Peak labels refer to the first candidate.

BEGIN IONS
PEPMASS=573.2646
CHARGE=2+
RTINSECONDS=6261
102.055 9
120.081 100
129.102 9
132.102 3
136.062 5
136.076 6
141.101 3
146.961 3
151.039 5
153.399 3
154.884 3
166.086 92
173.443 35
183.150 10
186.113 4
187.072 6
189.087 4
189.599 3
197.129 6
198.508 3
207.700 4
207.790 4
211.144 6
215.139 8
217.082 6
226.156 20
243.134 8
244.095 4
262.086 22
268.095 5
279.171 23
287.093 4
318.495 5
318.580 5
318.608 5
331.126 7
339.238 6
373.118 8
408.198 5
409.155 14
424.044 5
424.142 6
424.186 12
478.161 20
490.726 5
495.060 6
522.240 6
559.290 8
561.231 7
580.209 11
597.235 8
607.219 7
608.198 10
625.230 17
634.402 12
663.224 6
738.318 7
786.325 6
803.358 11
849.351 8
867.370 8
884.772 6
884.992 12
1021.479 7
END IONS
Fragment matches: y1 +F at 166.086, y2 +L at 279.171, b2 +SE at 217.082, b3 +N at 331.126, b4 +M(ox) at 478.161, b5 +F at 625.230, b6 +L at 738.318, b5-64 at 561.231, b5-18 at 607.219, b5-17 at 608.198, b7-64 at 803.358, b7-18 at 849.351, a2 at 189.087, a5 at 597.235, int. LE-28 at 215.139, int. LE at 243.134, int. EN at 244.095, int. NM(ox) at 262.086, int. M(ox)FL at 408.198, int. NM(ox)F at 409.155, int. NM(ox)FL at 522.240, E immonium at 102.055, F immonium at 120.081
Peptide: SENM(ox)FLELF, probability 0.99
Mods: oxidation on M4; Formula: C52H76N10O17S; Calculated mass: 1144.5111 Da; Mass error: +3.1 ppm; Intensity explained: 58%; Bonds covered: 7 of 8; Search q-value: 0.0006; From protein: Insulin-degrading enzyme (IDE, P14735); Location: 803-811; Organism: Homo sapiens; Observed mass: 1144.515 Da

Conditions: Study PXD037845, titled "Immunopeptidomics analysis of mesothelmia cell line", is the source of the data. The sample was taken from Homo sapiens. Protease treatment was omitted before the peptides were measured. Spectrometer: Orbitrap Fusion.